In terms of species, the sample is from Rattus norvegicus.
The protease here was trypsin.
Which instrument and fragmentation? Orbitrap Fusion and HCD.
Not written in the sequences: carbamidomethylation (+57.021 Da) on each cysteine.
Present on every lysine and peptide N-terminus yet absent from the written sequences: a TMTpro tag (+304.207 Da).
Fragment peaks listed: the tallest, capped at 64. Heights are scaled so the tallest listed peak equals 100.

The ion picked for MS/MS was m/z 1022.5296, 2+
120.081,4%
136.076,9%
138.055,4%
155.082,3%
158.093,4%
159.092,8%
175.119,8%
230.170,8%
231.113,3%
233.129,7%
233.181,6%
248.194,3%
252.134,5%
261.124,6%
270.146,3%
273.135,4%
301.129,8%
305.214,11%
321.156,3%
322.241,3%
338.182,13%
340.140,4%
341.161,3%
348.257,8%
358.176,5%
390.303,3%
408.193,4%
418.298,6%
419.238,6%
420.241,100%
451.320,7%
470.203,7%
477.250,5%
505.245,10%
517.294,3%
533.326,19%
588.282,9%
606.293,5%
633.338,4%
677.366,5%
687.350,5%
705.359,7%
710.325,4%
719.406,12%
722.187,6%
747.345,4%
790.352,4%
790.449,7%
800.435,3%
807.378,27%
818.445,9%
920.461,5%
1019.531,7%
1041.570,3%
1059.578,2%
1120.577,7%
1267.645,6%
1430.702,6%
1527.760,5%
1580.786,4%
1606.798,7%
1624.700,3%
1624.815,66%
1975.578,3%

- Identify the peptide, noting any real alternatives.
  {"DPPYFTVLPGWEYR": 0.99}

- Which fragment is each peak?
  - immonium F, 120.081
- immonium Y, 136.076
- int PG, 155.082
- y1-NH3, 158.093
- immonium W, 159.092
- y1, 175.119
- int PY-CO, 233.129
- int PY, 261.124
- cleaved tag, 305.214
- y2-NH3, 321.156
- y2, 338.182
- int PGW, 341.161
- int PPY, 358.176
- int PYF, 408.193
- b1, 420.241
- int PGWE, 470.203
- int PPYF, 505.245
- b2, 517.294
- int PPYFT, 606.293
- int PPYFTV, 705.359
- y5, 710.325
- y6-NH3, 790.352
- y6, 807.378
- y7, 920.461
- y8, 1019.531
- y9, 1120.577
- y10, 1267.645
- y11, 1430.702
- y12, 1527.760
- y13-H2O, 1606.798
- y13, 1624.815

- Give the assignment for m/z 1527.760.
  m/z: 1527.760 | Ion: y12 | Description: the last 12 residues (PYFTVLPGWEYR), charge 1+